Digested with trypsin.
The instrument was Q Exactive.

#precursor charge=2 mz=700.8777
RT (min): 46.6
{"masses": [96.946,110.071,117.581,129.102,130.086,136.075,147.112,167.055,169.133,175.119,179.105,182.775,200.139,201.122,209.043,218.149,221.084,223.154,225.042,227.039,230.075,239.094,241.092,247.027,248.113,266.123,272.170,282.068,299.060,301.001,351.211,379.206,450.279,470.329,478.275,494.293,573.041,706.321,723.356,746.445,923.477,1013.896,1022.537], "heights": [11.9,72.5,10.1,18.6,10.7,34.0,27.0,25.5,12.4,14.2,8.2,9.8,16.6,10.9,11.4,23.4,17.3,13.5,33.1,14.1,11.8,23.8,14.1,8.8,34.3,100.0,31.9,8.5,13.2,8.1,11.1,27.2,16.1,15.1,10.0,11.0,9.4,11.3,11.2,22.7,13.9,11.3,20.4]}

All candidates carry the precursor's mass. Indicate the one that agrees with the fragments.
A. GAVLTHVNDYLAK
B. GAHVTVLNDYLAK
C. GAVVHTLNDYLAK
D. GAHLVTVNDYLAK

Pick D, GAHLVTVNDYLAK.

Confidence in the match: confident
Matched peaks: b3+ 266.123, imm(H) 110.071, b3-H2O+ 248.113, imm(Y) 136.075, b4+ 379.206, y1+ 147.112, y2+ 218.149, y9+ 1022.537, y1-H2O+ 129.102, y2-H2O+ 200.139, a5+ 450.279, y8+ 923.477, internal ND 230.075, y6+ 723.356, a4+ 351.211, y4+ 494.293, y2-NH3+ 201.122, y1-NH3+ 130.086, b5+ 478.275